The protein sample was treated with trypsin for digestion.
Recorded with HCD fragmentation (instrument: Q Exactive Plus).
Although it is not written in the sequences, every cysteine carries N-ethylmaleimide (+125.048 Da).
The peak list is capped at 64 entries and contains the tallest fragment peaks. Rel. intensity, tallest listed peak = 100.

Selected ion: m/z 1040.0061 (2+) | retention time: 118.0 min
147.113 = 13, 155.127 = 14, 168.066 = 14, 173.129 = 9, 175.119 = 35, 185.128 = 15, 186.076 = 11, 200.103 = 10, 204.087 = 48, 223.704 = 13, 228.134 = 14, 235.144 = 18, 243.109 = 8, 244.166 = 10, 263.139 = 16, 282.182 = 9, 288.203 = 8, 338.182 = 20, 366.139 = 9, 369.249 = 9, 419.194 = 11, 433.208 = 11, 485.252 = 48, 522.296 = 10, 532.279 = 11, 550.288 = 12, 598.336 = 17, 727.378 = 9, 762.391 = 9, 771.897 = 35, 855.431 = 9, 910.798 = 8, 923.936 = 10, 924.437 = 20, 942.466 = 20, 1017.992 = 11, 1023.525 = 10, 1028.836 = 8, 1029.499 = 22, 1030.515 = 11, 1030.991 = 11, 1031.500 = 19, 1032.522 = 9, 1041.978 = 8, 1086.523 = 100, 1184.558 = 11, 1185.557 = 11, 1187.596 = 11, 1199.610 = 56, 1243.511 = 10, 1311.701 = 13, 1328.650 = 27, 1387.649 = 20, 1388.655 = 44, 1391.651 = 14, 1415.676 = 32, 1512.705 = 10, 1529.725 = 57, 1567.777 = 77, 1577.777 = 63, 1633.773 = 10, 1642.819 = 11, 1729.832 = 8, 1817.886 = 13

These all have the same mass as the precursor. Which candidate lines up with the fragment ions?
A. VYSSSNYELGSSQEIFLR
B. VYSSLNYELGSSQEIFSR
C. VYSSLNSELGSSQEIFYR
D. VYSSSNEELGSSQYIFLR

Answer: C

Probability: 99%
Peak annotations: 175.119 -> y1 +R | 338.182 -> y2 +Y | 485.252 -> y3 +F | 598.336 -> y4 +I | 727.378 -> y5 +E | 855.431 -> y6 +Q | 942.466 -> y7 +S | 1029.499 -> y8 +S | 1086.523 -> y9 +G | 1199.610 -> y10 +L | 1328.650 -> y11 +E | 1415.676 -> y12 +S | 1529.725 -> y13 +N | 1642.819 -> y14 +L | 1729.832 -> y15 +S | 263.139 -> b2 +VY | 550.288 -> b5 +SSL | 1512.705 -> y13-NH3 | 419.194 -> b4-H2O | 532.279 -> b5-H2O | 235.144 -> a2 | 522.296 -> a5 | 1030.991 -> precursor-H2O^2 | 1031.500 -> precursor-NH3^2 | 228.134 -> internal LN